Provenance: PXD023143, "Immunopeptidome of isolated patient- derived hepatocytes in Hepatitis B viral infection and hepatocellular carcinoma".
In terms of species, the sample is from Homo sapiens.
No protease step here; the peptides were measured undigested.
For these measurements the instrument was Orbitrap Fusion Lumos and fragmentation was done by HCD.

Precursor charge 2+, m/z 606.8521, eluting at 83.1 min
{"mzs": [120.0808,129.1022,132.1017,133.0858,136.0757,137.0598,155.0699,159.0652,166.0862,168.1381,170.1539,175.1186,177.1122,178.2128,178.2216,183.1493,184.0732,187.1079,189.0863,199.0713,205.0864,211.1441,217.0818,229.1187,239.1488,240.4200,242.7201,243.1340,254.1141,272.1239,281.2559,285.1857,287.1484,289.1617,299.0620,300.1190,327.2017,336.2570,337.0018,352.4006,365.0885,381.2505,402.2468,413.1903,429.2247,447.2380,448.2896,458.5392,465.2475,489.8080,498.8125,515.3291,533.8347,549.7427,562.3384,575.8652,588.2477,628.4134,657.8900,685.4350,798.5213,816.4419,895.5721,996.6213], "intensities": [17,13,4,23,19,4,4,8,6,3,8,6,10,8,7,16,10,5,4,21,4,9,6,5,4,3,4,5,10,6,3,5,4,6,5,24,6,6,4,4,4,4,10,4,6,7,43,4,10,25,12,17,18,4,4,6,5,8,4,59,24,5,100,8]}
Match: DTTPLGLILNR, 99%
Formula: C53H93N15O17 | Monoisotopic mass: 1211.6874 Da | Precursor mass error: +1.9 ppm | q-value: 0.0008 | Protein: ATP-binding cassette sub-family C member 9 (ABCC9, O60706) | Species: Homo sapiens | Observed mass: 1211.690 Da | Stretches of unproven order: D1-T2
Marked peaks:
175.1186,y1
289.1617,y2
402.2468,y3
515.3291,y4
628.4134,y5
685.4350,y6
798.5213,y7
895.5721,y8
448.2896,y8++
996.6213,y9
498.8125,y9++
217.0818,b2
489.8080,y9-H2O++
199.0713,b2-H2O
300.1190,b3-H2O
189.0863,a2
183.1493,int PL-CO
211.1441,int PL
381.2505,int PLGL